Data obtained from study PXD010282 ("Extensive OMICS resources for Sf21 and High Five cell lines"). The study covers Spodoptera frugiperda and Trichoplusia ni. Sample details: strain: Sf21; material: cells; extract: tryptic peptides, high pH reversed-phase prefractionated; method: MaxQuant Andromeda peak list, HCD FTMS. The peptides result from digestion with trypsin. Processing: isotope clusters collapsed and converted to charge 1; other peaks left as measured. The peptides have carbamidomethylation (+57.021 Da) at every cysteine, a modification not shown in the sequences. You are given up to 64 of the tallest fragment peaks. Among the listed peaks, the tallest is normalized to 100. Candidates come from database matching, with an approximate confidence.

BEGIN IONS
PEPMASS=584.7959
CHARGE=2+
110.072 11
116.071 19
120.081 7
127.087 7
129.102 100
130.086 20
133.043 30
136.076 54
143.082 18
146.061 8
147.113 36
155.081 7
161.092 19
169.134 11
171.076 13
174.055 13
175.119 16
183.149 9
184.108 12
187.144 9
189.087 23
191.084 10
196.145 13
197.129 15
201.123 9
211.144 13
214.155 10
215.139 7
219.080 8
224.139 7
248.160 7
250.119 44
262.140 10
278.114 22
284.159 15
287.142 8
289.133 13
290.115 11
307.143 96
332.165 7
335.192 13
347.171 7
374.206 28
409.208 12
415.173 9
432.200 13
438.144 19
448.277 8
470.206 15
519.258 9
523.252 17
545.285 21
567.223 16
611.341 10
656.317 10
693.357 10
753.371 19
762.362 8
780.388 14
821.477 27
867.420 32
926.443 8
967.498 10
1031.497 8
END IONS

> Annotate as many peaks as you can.
imm. F 120.081, y1-H2O 129.102, y1-NH3 130.086, y1 147.113, a2 161.092, b2-H2O 171.076, b2 189.087, y2 262.140, b3-H2O 284.159, y3 409.208, y4 523.252, y6 693.357, y7 780.388, y8 867.420

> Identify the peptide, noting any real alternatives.
STISSGINFDK (confidence 0.99)

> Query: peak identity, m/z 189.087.
What appears at m/z 189.087 is b2, namely the first 2 residues (ST), charge 1+.

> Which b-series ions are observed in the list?
b2.